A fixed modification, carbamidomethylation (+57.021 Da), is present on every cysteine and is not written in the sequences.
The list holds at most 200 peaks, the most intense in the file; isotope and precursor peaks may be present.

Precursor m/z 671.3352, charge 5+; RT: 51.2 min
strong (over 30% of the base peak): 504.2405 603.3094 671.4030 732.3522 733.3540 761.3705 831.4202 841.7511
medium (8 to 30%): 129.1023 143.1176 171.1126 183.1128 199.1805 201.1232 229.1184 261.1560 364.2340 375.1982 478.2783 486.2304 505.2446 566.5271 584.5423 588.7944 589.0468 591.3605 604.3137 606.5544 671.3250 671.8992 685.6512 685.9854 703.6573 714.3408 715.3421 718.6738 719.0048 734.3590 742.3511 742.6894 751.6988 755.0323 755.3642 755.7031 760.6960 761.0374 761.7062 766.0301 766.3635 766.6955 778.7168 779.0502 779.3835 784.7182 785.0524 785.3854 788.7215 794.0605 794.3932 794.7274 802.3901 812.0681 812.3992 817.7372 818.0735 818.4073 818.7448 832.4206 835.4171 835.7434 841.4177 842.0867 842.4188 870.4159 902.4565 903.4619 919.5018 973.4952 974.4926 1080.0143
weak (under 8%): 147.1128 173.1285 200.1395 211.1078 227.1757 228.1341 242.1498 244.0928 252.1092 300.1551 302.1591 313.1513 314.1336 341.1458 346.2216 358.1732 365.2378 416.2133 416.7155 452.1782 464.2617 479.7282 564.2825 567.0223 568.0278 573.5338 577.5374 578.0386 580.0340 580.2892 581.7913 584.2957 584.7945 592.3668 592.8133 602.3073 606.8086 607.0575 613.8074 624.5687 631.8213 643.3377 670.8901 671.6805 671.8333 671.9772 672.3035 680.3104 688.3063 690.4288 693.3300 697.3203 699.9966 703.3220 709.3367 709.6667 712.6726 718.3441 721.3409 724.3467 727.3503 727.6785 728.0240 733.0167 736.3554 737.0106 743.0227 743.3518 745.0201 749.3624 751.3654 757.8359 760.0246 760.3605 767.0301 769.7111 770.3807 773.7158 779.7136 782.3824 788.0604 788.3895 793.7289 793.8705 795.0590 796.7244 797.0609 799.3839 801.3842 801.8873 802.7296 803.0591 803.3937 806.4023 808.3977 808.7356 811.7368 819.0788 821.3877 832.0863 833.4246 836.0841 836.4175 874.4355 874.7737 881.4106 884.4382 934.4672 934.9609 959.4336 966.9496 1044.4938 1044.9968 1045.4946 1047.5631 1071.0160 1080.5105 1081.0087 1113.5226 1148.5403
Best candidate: LIHNLVNDQHTNSDHKPTN(deam)TVAAVEVENNK
ID confidence: tentative
Not ruled out: LIHNLVNDQHTN(deam)SDHKPTNTVAAVEVENNK (doubtful)
Too few site-determining ions to place the modification firmly.
Fragment ions (best match): y1-H2O at 129.1023; VA-CO internal at 143.1176; y1 at 147.1128; VA internal at 171.1126; TV-CO internal at 173.1285; TV-H2O internal at 183.1128; a2 at 199.1805; NL-CO internal at 200.1395; TV internal at 201.1232; VE-H2O internal at 211.1078; b2 at 227.1757; NL internal at 228.1341; VE internal at 229.1184; VAA internal at 242.1498; DQ internal at 244.0928; HN internal at 252.1092; y2 at 261.1560; AVE internal at 300.1551; y5^2 at 302.1591; PTN(deam) internal at 314.1336; b3-H2O at 346.2216; y3-NH3 at 358.1732; b3 at 364.2340; b3 isotope at 365.2378; y3 at 375.1982; y7^2 at 416.2133; HNLV internal at 464.2617; b4 at 478.2783; y4-H2O at 486.2304; y4 at 504.2405; y4 isotope at 505.2446; b10-NH3^2 at 584.2957; b10-NH3^2 isotope at 584.7945; b5 at 591.3605; b5 isotope at 592.3668; b10^2 at 592.8133; y5 at 603.3094; y5 isotope at 604.3137; b11^2 at 643.3377; b6 at 690.4288; y6-H2O at 714.3408; y6-H2O isotope at 715.3421; b19^3 at 727.3503; b19^3 isotope at 727.6785; y6 at 732.3522; y6 isotope at 733.3540; y6 2nd isotope at 734.3590; b20^3 at 761.0374; b20^3 isotope at 761.3705; b20^3 2nd isotope at 761.7062; b21^3 at 794.0605; b21^3 isotope at 794.3932; b21^3 2nd isotope at 794.7274; b21^3 3rd isotope at 795.0590; b14^2 at 801.3842; b14^2 isotope at 801.8873; b22^3 at 817.7372; b22^3 isotope at 818.0735; b22^3 2nd isotope at 818.4073; b22^3 3rd isotope at 818.7448; y7 at 831.4202; y7 isotope at 832.4206; y7 2nd isotope at 833.4246; b23^3 at 841.4177; b23^3 isotope at 841.7511; b23^3 2nd isotope at 842.0867; b23^3 3rd isotope at 842.4188; b24^3 at 874.4355; b24^3 isotope at 874.7737; y8-H2O at 884.4382; y8 at 902.4565; y8 isotope at 903.4619; b8 at 919.5018; y9 at 973.4952; y9 isotope at 974.4926; b9 at 1047.5631

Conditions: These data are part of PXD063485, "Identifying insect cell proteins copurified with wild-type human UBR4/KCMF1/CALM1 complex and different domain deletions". Material from Trichoplusia ni was analysed. Conditions of this sample: strain: High Five cells; material: purified recombinant human UBR4/KCMF1/CALM1 complex with copurified insect proteins; extract: HisTrap affinity and size-exclusion purification. For digestion, trypsin was used. Tandem mass spectra were obtained on Orbitrap Exploris 480 by means of HCD fragmentation.